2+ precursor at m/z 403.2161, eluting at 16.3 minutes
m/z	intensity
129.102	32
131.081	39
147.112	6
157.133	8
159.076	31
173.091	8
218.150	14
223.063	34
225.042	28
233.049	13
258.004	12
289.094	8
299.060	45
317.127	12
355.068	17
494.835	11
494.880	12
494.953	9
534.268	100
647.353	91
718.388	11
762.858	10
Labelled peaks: 147.112 [y1 +K]; 218.150 [y2 +A]; 534.268 [y5 +GMQ]; 647.353 [y6 +L]; 718.388 [y7 +A]; 159.076 [b2 +SA]; 129.102 [y1-H2O]; 131.081 [a2]; 317.127 [internal-GMQ]
Possible sequences:
1. SALGMQAK	secure, 99%
Molecular formula: C33H60N10O11S
Theoretical neutral mass: 804.4164 Da
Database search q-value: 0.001
From protein: Adenylate kinase 2 (SS50377_12479, K7REM3)
Residues: 99-106
Protein's organism: Spironucleus salmonicida
Order taken from the database: G4-Q6

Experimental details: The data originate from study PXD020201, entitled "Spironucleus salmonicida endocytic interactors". Source organism: Spironucleus salmonicida. Conditions of this sample: extract: native anti-HA co-immunoprecipitation eluate. enzyme=trypsin. Instrument: Orbitrap Fusion Lumos.